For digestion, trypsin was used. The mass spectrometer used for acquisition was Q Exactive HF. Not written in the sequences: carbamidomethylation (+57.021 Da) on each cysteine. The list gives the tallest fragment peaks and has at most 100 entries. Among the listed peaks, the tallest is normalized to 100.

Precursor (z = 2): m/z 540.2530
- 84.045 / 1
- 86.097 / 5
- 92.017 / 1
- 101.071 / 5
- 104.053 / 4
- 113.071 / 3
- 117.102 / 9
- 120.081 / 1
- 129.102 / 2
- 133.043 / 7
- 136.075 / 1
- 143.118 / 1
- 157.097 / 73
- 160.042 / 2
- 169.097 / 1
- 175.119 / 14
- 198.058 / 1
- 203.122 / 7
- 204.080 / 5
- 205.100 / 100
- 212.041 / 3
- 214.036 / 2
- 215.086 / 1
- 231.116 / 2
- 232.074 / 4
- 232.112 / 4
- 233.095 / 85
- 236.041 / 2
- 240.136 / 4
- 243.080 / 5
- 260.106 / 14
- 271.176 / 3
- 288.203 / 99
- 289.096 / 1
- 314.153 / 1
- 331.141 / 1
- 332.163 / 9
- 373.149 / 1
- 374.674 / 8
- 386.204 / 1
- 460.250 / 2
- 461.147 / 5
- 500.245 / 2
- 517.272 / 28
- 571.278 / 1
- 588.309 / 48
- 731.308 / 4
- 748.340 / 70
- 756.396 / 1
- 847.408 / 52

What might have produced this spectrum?
TMVCAGGDIR
Confidence in the match: secure

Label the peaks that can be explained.
175.119 = y(1), 288.203 = y(2), 460.250 = y(4), 517.272 = y(5), 588.309 = y(6), 748.340 = y(7), 374.674 = y(7)(2+), 847.408 = y(8), 233.095 = b(2), 332.163 = b(3), 271.176 = y(2)-17, 386.204 = y(3)-17, 500.245 = y(5)-17, 571.278 = y(6)-17, 731.308 = y(7)-17, 215.086 = b(2)-18, 314.153 = b(3)-18, 205.100 = a(2), 203.122 = int(MV-28), 204.080 = int(CA-28), 231.116 = int(MV), 232.074 = int(CA), 232.112 = int(VC-28), 260.106 = int(VC), 289.096 = int(CAG), 331.141 = int(VCA), 86.097 = immonium L/I, 104.053 = immonium M, 133.043 = immonium C(cam)

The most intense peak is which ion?
At m/z 205.100: a(2), corresponding to the first 2 residues (TM), charge 1+, minus CO.

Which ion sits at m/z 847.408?
Identity of m/z 847.408: y(8) - the last 8 residues (VCAGGDIR), charge 1+.

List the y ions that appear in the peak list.
y1, y2, y4, y5, y6, y7 and y8.